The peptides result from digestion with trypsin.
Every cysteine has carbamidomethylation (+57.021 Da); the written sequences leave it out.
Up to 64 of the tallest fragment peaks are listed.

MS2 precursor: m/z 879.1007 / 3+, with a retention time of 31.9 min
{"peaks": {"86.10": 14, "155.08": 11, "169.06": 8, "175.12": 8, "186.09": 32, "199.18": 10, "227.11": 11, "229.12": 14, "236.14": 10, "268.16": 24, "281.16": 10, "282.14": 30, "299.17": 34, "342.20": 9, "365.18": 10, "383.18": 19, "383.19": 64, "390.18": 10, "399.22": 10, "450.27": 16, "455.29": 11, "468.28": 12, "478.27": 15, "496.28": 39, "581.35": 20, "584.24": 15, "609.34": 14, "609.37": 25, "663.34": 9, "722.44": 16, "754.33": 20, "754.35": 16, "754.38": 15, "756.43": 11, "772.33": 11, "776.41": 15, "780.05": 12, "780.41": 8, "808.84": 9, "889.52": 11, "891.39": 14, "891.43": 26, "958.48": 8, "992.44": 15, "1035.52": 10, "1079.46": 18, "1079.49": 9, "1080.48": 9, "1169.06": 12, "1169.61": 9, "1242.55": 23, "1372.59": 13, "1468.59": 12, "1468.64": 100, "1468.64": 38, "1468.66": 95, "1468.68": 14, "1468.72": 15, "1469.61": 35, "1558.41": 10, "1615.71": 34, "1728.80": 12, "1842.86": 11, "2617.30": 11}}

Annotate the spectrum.
175.12 y1 | 227.11 y3(2+) | 584.24 y4 | 754.35 y6 | 891.43 y7 | 1079.49 y9 | 1242.55 y10 | 1468.66 y12 | 1615.71 y13 | 1728.80 y14 | 1035.52 y17(2+) | 1169.06 y20(2+) | 186.09 b2 | 299.17 b3 | 169.06 b2-NH3 | 281.16 b3-H2O | 282.14 b3-NH3 | 663.34 b7-H2O | 889.52 b9-H2O | 268.16 int GLP | 383.19 int PGLD | 399.22 int GLDL | 496.28 int PGLDL

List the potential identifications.
QGLPGLDLIIFPEYSTHGIMYDR (0.99)